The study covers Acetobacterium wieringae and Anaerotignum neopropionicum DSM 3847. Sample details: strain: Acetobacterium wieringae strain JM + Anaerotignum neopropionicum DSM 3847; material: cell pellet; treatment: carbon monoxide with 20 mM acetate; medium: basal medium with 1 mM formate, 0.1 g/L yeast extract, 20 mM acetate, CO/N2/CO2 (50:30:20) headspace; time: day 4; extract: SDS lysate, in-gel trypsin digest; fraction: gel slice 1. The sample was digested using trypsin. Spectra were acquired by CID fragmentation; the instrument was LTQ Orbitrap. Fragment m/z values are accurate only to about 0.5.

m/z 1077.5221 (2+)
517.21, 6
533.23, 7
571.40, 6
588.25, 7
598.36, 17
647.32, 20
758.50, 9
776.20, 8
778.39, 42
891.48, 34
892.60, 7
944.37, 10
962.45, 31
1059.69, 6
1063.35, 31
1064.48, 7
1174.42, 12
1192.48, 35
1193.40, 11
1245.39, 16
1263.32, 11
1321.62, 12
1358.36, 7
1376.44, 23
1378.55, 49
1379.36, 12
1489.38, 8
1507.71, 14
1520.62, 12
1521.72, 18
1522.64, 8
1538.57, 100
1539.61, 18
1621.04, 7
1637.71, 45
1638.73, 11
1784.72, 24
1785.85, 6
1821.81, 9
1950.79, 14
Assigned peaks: y5 533.23 | y6 +N 647.32 | y7 +M 778.39 | y8 +L 891.48 | y10 +TA 1063.35 | y12 +EE 1321.62 | y13 +G 1378.55 | y14 +C[+57.0215] 1538.57 | y15 +V 1637.71 | y16 +F 1784.72 | b6 517.21 | b8 +VC[+57.0215] 776.20 | b13 1263.32 | b14 +L 1376.44 | b15 +M 1507.71 | b18 +NSI 1821.81 | b19 +E 1950.79 | y14-H2O 1520.62 | y14-NH3 1521.72 | b7-H2O 598.36 | b8-H2O 758.50 | b12-H2O 1174.42 | b13-H2O 1245.39 | b14-H2O 1358.36 | a7 588.25 | b10-H2O or y9-H2O 944.37 | y9 or b10 962.45 | y11 or b12 1192.48 | y8 M+1 892.60 | y10 M+1 1064.48 | y13 M+1 1379.36 | y14-NH3 M+1 1522.64 | y14 M+1 1539.61 | y15 M+1 1638.73 | y16 M+1 1785.85
Suggested sequence: LGAGAFVC[+57.0215]GEETALMNSIEGK [99%]
Modifications: carbamidomethylation on C8
Formula: C91H148N24O32S2
Calculated mass: 2153.0133 Da
Matched intensity: 95%
Precursor neutral mass: 2153.030 Da
Residues the ladder does not order: L1-A5, T12-A13, S17-I18, G20-K21